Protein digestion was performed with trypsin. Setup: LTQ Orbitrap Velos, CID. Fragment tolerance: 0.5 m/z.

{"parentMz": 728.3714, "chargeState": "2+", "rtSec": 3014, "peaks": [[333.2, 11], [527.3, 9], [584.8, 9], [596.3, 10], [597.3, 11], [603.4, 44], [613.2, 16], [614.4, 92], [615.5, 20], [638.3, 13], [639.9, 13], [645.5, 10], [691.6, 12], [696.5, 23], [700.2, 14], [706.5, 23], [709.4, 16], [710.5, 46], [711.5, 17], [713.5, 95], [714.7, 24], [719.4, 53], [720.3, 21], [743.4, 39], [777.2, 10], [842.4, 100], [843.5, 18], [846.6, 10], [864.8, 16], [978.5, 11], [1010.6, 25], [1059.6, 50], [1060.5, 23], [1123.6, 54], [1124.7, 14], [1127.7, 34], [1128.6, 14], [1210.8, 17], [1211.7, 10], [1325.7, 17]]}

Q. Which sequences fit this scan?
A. VTQPTGEEPALSNL [very strong]

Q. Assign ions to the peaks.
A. y3 (333.2), y6 (614.4), y7 (743.4), y11 (1127.7), b5 (527.3), b7 (713.5), b8 (842.4), b10 (1010.6), b11 (1123.6), b12 (1210.8), y6-H2O (596.3), y6-NH3 (597.3), parent-H2O 2+ (719.4), y6 isotope (615.5), b7 isotope (714.7), b8 isotope (843.5), b11 isotope (1124.7), y11 isotope (1128.6), b12 isotope (1211.7)

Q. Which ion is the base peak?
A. It is b8 at m/z 842.4: the first 8 residues (VTQPTGEE), charge 1+.

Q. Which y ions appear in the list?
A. y3, y6, y7 and y11.